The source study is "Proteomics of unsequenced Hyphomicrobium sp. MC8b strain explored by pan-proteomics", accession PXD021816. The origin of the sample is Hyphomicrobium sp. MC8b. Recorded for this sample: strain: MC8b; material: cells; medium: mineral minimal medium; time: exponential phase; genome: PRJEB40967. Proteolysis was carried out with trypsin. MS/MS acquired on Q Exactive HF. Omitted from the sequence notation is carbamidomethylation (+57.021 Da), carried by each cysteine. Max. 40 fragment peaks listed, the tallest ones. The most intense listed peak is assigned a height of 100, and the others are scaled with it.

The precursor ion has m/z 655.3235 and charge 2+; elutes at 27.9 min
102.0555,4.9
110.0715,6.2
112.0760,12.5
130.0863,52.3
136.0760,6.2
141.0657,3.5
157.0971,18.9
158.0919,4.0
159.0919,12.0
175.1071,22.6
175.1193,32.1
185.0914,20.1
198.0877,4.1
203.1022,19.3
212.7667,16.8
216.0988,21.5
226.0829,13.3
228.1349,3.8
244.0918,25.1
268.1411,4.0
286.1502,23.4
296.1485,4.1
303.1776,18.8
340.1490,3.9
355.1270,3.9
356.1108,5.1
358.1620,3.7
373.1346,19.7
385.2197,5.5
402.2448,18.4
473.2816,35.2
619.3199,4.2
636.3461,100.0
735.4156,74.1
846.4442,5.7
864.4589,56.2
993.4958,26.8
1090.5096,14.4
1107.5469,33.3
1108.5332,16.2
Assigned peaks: E immonium = 102.0555; Y immonium = 136.0760; y1-NH3 = 158.0919; a2 = 175.1071; y1 = 175.1193; b2-H2O = 185.0914; internal TN-H2O = 198.0877; b2 = 203.1022; internal TN = 216.0988; internal NE-H2O = 226.0829; internal VQ = 228.1349; internal NE = 244.0918; y2-NH3 = 286.1502; y2 = 303.1776; internal EEV-H2O = 340.1490; internal NEE-H2O = 355.1270; internal EEV = 358.1620; internal NEE = 373.1346; y3-NH3 = 385.2197; y3 = 402.2448; y4 = 473.2816; y5-NH3 = 619.3199; y5 = 636.3461; y6 = 735.4156; y7-H2O = 846.4442; y7 = 864.4589; y8 = 993.4958; y9-NH3 = 1090.5096; y9 = 1107.5469
Peptide: TTNEEVYAVQR, 99%
Chemical formula: C55H88N16O21
Theoretical neutral mass: 1308.6310 Da
Intensity explained: 80%
Neutral mass: 1308.632 Da